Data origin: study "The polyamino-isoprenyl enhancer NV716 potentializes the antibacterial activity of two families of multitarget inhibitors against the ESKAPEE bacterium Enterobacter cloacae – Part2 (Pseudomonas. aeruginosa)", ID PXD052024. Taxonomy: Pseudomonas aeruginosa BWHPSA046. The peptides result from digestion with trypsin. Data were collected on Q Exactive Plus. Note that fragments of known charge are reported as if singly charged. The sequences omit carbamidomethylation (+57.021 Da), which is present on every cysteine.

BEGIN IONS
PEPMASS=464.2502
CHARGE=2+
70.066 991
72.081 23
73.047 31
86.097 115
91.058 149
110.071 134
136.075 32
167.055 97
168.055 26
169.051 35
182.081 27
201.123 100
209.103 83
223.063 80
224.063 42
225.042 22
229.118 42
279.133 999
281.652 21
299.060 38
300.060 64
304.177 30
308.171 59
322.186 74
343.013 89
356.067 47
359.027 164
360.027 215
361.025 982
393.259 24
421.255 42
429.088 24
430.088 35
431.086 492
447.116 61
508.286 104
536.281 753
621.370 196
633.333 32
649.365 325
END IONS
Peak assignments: y1 182.081, y2 279.133, b2 229.118, b5 536.281, b6 649.365, a2 201.123, a5 508.286, a6 621.370, HA internal 209.103, VHA internal 308.171, HAI internal 322.186, LVHA internal 421.255, Imm-P 70.066, Imm-V 72.081, Imm-L/I 86.097, Imm-H 110.071, Imm-Y 136.075
Putative peptide: DLVHAIPY [90%]
Formula: C44H66N10O12 | Monoisotopic mass: 926.4862 Da | Intensity explained: 59% | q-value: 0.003 | Protein's organism: Pseudomonas aeruginosa | Observed mass: 926.486 Da | Specificity: one end was not made by the enzyme